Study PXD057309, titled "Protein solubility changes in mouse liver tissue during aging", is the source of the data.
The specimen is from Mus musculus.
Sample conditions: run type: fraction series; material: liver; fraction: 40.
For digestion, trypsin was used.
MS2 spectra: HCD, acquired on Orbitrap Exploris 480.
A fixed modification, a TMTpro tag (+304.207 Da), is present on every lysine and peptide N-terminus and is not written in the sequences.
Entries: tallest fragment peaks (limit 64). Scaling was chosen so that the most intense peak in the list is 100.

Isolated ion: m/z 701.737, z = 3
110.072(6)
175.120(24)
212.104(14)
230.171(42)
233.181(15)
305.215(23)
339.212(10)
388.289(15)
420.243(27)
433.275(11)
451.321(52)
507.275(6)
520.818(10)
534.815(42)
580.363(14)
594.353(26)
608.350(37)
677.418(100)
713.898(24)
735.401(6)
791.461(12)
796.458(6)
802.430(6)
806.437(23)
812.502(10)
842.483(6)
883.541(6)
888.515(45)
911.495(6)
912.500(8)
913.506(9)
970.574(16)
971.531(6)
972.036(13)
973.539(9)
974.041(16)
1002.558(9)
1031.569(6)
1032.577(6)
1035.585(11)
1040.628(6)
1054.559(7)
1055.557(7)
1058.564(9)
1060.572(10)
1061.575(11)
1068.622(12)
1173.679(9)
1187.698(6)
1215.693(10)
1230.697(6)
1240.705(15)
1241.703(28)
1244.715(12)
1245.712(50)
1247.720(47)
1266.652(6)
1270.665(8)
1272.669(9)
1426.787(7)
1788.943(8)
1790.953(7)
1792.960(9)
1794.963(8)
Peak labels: 451.321 is y1 +K | 580.363 is y2 +E | 677.418 is y3 +P | 339.212 is y3^2 | 791.461 is y4 +N | 888.515 is y5 +P | 1035.585 is y6 +F | 842.483 is y9^2 +SKE | 420.243 is b1 +D | 507.275 is b2 +S | 1068.622 is b4 +KE | 534.815 is b4^2 | 1215.693 is b5 +F | 608.350 is b5^2 | 1426.787 is b7 +PN | 713.898 is b7^2 | 1040.628 is a4 | 1187.698 is a5 | 796.458 is int(SKEF) | 305.215 is whole tag
Suggested sequence: DSKEFPNPEK [99%]
PTMs: only the fixed ones; Calculated mass: 2102.1830 Da; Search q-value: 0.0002; Neutral mass: 2102.189 Da; Stretches of unproven order: K3-E4